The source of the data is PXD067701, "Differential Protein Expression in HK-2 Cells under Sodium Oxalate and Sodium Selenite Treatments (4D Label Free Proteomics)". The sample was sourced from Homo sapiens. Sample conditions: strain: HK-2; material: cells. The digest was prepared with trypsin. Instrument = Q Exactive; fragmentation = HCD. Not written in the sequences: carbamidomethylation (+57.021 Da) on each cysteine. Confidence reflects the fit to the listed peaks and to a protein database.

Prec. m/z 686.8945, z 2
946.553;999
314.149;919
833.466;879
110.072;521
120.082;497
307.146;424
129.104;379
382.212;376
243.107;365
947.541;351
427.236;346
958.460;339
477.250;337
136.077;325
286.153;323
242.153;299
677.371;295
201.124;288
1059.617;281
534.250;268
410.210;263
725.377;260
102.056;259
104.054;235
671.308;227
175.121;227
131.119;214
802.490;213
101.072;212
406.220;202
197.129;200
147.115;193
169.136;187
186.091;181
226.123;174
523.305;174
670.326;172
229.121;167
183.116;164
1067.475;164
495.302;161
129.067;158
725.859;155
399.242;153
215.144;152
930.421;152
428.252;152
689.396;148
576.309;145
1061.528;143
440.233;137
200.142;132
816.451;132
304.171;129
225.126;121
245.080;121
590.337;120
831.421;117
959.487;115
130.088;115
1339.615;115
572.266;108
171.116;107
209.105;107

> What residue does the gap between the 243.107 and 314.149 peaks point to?
Measured gap 71.042 versus residue mass 71.037: a match to alanine (A).

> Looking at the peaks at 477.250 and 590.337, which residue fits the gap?
The spacing comes out at 113.087. That corresponds to leucine or isoleucine (L/I), residue mass 113.084.

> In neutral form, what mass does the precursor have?
1371.774 Da, from (m/z − 1.00728) × 2.

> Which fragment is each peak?
y9+ (946.553); b4+ (314.149); y8+ (833.466); y2+ (307.146); y1-H2O+ (129.104); b3+ (243.107); b5+ (427.236); y4+ (477.250); a4+ (286.153); y6+ (677.371); y10+ (1059.617); b5-NH3+ (410.210); a2+ (101.072); y3+ (406.220); y1+ (147.115); b2+ (129.067); a5+ (399.242); y8-NH3+ (816.451); y5+ (590.337); y1-NH3+ (130.088)

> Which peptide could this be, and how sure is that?
GANAILGVSLAVCK [high, 99%]

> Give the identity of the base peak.
The m/z 946.553 peak is y9+, meaning the last 9 residues (LGVSLAVCK), charge 1+.

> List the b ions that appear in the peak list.
b2, b3, b4 and b5.

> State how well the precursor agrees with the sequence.
The expected m/z is 686.8845, making the error +14.6 ppm.

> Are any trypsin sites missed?
No missed cleavages.